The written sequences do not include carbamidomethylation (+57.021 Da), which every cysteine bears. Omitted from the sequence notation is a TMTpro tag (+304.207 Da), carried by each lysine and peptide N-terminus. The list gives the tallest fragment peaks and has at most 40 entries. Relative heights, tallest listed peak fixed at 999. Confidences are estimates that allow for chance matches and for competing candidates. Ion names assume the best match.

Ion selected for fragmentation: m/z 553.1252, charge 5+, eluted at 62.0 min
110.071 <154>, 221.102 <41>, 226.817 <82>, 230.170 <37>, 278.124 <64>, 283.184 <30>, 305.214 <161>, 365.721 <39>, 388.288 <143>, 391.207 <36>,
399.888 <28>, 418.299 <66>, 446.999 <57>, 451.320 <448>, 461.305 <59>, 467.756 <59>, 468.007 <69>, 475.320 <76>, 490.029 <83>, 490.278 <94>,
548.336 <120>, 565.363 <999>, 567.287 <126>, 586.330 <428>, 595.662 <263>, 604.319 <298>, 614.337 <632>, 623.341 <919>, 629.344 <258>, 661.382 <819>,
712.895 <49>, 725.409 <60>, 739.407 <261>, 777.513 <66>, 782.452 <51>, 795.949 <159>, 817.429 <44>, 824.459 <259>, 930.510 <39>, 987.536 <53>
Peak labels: imm H (110.071), y2++ (283.184), whole tag (305.214), b1 (418.299), y1 (451.320), b2 (475.320), y2-NH3 (548.336), y2 (565.363), int(PTRPD) (567.287), b14+++ (595.662), b9++ (614.337), b15+++ (629.344), b4 (661.382), b11++ (739.407), y4 (777.513), b12++ (795.949), b13++ (824.459)
Top hit: LGADPTRPDIHLGHTVVINK [0.75]; or LGADPTRPDIHIGHTVVLNK [0.20]
Leucine and isoleucine cannot be told apart here.

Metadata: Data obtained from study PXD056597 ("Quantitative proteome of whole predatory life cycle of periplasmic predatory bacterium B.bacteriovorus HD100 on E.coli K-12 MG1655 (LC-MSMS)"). The origin of the sample is Bdellovibrio bacteriovorus HD100. The enzyme used for digestion was trypsin. Instrument of acquisition: Orbitrap Fusion Lumos.